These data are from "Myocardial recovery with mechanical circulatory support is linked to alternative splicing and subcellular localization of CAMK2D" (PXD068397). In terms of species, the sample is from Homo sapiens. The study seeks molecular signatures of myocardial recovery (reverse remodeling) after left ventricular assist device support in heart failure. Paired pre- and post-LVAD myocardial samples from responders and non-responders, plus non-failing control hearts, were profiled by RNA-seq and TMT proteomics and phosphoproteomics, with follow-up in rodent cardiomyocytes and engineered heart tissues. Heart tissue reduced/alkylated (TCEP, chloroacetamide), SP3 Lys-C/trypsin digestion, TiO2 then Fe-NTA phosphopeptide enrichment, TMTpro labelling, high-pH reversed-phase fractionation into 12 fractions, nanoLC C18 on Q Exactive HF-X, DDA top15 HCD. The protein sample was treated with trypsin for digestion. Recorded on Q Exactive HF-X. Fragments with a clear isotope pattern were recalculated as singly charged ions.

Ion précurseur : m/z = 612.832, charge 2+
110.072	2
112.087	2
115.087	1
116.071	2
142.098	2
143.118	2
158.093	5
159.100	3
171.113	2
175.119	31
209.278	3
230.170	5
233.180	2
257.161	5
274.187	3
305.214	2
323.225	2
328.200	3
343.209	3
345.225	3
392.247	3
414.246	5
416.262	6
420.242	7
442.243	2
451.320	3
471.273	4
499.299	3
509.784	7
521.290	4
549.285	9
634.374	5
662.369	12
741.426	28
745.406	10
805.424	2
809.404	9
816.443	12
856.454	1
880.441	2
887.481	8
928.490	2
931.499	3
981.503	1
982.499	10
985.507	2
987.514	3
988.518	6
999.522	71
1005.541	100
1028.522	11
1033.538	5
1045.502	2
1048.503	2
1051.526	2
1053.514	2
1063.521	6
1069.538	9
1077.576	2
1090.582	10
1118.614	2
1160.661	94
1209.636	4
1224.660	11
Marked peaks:
- 112.087: R-NH3 immonium
- 158.093: y1-NH3
- 175.119: y1
- 257.161: y2-NH3
- 274.187: y2
- 305.214: tag ion
- 328.200: y3-NH3
- 345.225: y3
- 392.247: a1
- 416.262: y4
- 420.242: b1
- 499.299: y5-CH4SO
- 521.290: a2
- 549.285: b2
- 634.374: a3
- 662.369: b3
- 741.426: y7-CH4SO
- 745.406: b4-CH4SO
- 805.424: y7
- 809.404: b4
- 816.443: b5-CH4SO
- 880.441: b5
- 887.481: b6-CH4SO
- 1224.660: parent
Peptide: (+304.21)-DELM(+15.99)AAVR
Est. probability: 99%
Runners-up: none
Calculated monoisotopic mass: 1223.6505 Da; Bond coverage: 7 of 7; Protein: 26S proteasome non-ATPase regulatory subunit 6 (PSMD6, Q15008); Position in protein: 39-46; Taxon: Homo sapiens; Observed mass: 1223.649 Da; Residues the ladder does not order: none